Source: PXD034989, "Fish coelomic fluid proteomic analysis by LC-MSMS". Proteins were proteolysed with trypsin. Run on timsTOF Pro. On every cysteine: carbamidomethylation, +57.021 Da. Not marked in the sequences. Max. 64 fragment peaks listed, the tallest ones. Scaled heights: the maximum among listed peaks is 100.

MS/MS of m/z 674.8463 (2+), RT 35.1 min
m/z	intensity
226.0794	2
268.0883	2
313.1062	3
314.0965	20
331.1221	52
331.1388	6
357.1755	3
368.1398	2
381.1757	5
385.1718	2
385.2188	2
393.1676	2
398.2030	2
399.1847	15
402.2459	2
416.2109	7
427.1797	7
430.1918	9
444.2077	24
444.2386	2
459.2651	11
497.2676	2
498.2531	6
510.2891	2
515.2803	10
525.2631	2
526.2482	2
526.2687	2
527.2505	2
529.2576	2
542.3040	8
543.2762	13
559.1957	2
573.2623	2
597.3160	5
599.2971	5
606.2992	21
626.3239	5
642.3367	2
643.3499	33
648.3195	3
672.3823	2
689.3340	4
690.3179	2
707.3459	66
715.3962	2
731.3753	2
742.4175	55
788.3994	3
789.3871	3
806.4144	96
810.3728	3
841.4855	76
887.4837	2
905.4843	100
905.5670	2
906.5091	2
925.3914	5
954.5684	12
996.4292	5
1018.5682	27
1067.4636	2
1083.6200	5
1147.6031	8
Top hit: SNEIVVTM[Oxidation]GNIR, probability 99%
Modifications: oxidation on M8; Molecular formula: C55H97N17O20S; Calculated mass: 1347.6816 Da; Intensity explained: 85%; From protein: Inter-alpha-trypsin inhibitor heavy chain H3 (LOC113055484, A0A6P6L296); Residues: 752-763; Order taken from the database: S1-N2, N10-R12
Fragment matches: 314.10 = b3-NH3; 331.12 = b3; 357.18 = internal NEI; 385.22 = y3-NH3; 402.25 = y3; 416.21 = a4; 427.18 = b4-NH3; 444.21 = b4; 444.24 = y8-H2O(2+); 459.27 = y4; 515.28 = a5; 525.26 = b5-H2O; 526.25 = b5-NH3; 542.30 = y5-CH4SO; 543.28 = b5; 606.30 = y5; 642.34 = b6; 643.35 = y6-CH4SO; 689.33 = y6-H2O; 690.32 = y6-NH3; 707.35 = y6; 742.42 = y7-CH4SO; 788.40 = y7-H2O; 789.39 = y7-NH3; 806.41 = y7; 841.49 = y8-CH4SO; 887.48 = y8-H2O; 905.48 = y8; 954.57 = y9-CH4SO; 1018.57 = y9; 1147.60 = y10